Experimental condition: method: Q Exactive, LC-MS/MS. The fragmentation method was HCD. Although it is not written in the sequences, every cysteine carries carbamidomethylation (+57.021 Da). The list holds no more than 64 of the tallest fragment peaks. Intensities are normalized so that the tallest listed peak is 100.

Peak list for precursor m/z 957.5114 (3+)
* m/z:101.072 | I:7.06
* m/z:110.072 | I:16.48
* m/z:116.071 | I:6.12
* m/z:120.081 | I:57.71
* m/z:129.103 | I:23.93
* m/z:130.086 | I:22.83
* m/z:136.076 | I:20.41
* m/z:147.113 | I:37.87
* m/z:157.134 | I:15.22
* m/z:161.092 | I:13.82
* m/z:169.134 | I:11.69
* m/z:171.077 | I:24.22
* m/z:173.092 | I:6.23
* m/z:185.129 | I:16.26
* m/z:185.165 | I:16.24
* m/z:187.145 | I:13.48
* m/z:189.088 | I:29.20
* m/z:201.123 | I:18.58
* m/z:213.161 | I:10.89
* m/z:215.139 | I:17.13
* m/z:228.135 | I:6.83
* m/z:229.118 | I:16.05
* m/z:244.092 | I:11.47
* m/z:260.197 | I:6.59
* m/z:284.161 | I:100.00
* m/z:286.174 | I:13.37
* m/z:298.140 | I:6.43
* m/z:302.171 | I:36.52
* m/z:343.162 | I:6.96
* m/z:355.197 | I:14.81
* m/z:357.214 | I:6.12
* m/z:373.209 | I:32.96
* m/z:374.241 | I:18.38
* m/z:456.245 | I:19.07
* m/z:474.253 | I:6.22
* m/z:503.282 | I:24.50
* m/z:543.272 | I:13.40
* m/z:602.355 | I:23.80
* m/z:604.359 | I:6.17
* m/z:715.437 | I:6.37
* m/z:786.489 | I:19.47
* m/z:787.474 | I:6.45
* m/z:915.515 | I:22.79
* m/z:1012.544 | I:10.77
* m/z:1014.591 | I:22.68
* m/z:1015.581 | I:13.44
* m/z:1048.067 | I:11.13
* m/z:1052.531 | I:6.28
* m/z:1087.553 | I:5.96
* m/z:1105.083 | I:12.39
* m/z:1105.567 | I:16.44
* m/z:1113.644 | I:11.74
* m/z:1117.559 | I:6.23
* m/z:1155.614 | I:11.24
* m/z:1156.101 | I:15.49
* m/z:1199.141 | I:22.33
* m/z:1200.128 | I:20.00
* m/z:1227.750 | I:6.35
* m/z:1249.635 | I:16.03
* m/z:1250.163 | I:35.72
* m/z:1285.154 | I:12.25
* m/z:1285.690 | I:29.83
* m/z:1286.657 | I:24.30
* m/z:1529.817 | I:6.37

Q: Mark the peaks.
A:
147.113  y1 +K
260.197  y2 +L
374.241  y3 +N
503.282  y4 +E
602.355  y5 +V
715.437  y6 +I
915.515  y8 +EA
1014.591  y9 +V
1113.644  y10 +V
1529.817  y14
1105.083  y21^2
1155.614  y22^2 +T
1199.141  y23^2 +S
1249.635  y24^2 +T
1285.154  y25^2 +A
189.088  b2 +ST
302.171  b3 +I
373.209  b4 +A
474.253  b5 +T
129.103  y1-H2O
130.086  y1-NH3
357.214  y3-NH3
171.077  b2-H2O
284.161  b3-H2O
355.197  b4-H2O
456.245  b5-H2O
543.272  b6-H2O
161.092  a2
157.134  int. IA-CO
173.092  int. AT
185.129  int. IA
185.165  int. LV-CO
187.145  int. TI-CO
201.123  int. DL-CO
213.161  int. LV
215.139  int. TI
228.135  int. NL
229.118  int. DL
244.092  int. EN
286.174  int. TIA
343.162  int. VEN
110.072  imm. H

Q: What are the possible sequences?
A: {"STIATSTDAASVVHSTDLVVEAIVENLK": "99%"}

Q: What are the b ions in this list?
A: b2, b3, b4 and b5.

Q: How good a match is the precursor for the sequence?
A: Theoretical m/z = 957.5046, thus error = +7.1 ppm.

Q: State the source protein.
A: Hydroxyacyl-coenzyme A dehydrogenase, mitochondrial (HADH, Q16836), residues 98 to 125.